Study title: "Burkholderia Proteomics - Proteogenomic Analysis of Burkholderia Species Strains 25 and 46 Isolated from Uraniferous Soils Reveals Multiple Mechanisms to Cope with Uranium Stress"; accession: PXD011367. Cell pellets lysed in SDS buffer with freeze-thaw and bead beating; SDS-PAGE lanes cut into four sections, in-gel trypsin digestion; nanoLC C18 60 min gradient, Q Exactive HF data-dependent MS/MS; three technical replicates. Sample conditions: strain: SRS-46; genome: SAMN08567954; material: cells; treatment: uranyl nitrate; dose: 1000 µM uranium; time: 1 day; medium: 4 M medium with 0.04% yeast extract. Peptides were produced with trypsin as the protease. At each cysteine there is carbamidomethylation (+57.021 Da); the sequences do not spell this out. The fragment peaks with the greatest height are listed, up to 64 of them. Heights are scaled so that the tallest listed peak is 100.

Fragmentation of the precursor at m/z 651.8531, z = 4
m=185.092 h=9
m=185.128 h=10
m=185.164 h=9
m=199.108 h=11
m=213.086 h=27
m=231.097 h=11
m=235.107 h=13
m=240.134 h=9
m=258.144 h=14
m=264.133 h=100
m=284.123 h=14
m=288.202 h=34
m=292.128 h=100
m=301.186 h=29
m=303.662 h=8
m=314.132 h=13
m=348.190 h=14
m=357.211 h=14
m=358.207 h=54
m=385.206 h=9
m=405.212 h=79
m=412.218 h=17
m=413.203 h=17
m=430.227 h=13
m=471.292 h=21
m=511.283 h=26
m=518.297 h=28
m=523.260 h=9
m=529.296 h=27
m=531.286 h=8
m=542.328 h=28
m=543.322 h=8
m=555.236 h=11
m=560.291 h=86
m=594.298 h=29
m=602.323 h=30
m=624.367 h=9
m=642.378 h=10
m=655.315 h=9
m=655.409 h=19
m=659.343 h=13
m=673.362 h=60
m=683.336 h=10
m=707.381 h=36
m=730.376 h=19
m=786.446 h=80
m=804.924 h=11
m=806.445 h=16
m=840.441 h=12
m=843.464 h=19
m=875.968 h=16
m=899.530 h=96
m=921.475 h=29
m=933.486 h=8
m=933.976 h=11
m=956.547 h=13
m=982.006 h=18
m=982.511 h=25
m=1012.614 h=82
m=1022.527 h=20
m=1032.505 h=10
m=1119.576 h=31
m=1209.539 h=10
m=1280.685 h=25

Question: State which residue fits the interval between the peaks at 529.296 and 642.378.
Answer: gap=113.082; residue=leucine or isoleucine (L/I); residue mass=113.084

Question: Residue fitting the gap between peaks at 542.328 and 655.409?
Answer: The interval measures 113.081 and matches leucine or isoleucine (L/I), residue mass 113.084.

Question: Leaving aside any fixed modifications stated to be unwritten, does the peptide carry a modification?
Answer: No, none.

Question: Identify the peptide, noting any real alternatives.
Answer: TASGIVIPDAAAEKPDQGEVLAIGPGK (secure)

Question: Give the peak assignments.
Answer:
301.186 → y(3)
358.207 → y(4)
471.292 → y(5)
542.328 → y(6)
655.409 → y(7)
1280.685 → y(13)
804.924 → y(16)++
840.441 → y(17)++
875.968 → y(18)++
933.486 → y(19)++
982.006 → y(20)++
430.227 → b(5)
529.296 → b(6)
642.378 → b(7)
412.218 → b(5)-H2O
511.283 → b(6)-H2O
624.367 → b(7)-H2O
240.134 → internal-SGI-H2O
258.144 → internal-SGI
284.123 → internal-PDA
357.211 → internal-SGIV
555.236 → internal-PDAAAE
982.511 → y(20)++ 13C

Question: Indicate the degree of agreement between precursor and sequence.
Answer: m/z calculated: 651.8524. Resulting error: +1.0 ppm.

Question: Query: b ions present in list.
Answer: b5, b6 and b7.

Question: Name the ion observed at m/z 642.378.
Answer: That peak, m/z 642.378, is b(7): the first 7 residues (TASGIVI), charge 1+.

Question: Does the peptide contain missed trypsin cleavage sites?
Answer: No, none.